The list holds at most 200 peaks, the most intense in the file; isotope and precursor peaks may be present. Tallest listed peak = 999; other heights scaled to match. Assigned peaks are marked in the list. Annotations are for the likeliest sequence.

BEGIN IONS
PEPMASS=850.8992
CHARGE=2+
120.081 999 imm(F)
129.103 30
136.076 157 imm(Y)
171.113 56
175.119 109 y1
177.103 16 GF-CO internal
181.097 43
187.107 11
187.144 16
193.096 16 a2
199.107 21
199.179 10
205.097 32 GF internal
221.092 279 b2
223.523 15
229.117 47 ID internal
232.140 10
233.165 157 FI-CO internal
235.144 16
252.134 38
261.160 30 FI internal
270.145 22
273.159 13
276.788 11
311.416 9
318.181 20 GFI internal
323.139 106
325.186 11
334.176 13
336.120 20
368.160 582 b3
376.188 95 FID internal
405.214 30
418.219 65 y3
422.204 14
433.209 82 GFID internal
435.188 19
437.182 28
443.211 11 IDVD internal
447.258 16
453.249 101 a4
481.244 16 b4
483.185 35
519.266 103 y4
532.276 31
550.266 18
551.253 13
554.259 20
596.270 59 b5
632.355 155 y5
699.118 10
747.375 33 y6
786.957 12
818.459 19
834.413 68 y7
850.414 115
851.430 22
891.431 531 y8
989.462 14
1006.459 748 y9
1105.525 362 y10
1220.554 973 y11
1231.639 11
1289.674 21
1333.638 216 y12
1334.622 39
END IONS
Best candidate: YGFIDVDGSDITGWR
Confidence: near certain
PTMs: none
Formula: C77H109N19O25
Calculated mass: 1699.7842 Da
Share of listed intensity explained: 86%
Cleavages seen: 12 of 14
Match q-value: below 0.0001
Protein: Nucleotidyl-transferase (NVIE_006800, A0A060HHV8)
Organism: Nitrososphaera viennensis
Neutral mass: 1699.784 Da
Residues whose order the peaks leave open: Y1-G2, G13-W14

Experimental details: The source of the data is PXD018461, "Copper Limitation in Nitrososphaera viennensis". In terms of species, the sample is from Nitrososphaera viennensis EN76. Experimental condition: strain: EN76; material: cells; treatment: copper limitation (TETA chelator); time: 13 days; extract: TRIzol protein extract. The protease here was trypsin. Spectra from Q Exactive Plus. Fragment peaks have been charge-reduced to 1+ wherever their charge could be determined.